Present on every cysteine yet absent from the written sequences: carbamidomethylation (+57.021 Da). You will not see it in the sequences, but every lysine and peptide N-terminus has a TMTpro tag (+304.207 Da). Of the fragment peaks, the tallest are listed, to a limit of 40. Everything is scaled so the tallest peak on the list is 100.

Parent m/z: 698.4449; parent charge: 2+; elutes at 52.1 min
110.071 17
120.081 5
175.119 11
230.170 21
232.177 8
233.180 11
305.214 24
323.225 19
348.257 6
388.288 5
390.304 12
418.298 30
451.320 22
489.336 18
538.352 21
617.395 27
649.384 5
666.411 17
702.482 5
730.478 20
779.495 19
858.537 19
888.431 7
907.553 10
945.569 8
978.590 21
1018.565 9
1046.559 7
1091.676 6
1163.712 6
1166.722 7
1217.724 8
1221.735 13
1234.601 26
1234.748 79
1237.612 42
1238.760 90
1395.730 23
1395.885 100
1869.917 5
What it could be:
- LAQLQSK	50%
- LAQIQSK	50%
These differ only by I and L, which have the same mass.
Fragment assignments for the first candidate:
110.071 17 unassigned
120.081 5 unassigned
175.119 11 unassigned
230.170 21 unassigned
232.177 8 unassigned
233.180 11 unassigned
305.214 24 tag ion
323.225 19 unassigned
348.257 6 unassigned
388.288 5 unassigned
390.304 12 a1+
418.298 30 b1+
451.320 22 y1+
489.336 18 b2+
538.352 21 y2+
617.395 27 b3+
649.384 5 y3-NH3+
666.411 17 y3+
702.482 5 a4+
730.478 20 b4+
779.495 19 y4+
858.537 19 b5+
888.431 7 unassigned
907.553 10 y5+
945.569 8 b6+
978.590 21 y6+
1018.565 9 unassigned
1046.559 7 unassigned
1091.676 6 unassigned
1163.712 6 unassigned
1166.722 7 unassigned
1217.724 8 unassigned
1221.735 13 unassigned
1234.601 26 unassigned
1234.748 79 unassigned
1237.612 42 unassigned
1238.760 90 unassigned
1395.730 23 unassigned
1395.885 100 precursor+
1869.917 5 unassigned

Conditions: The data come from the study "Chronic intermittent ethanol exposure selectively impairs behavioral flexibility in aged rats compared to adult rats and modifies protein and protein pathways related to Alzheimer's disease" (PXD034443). Organism(s): Rattus norvegicus. Conditions of this sample: material: hippocampus; time: aged (70 weeks old at start); tmt mix: ethanol gavage and water gavage rats; fraction: 16. Digest: trypsin. Run on Q Exactive HF.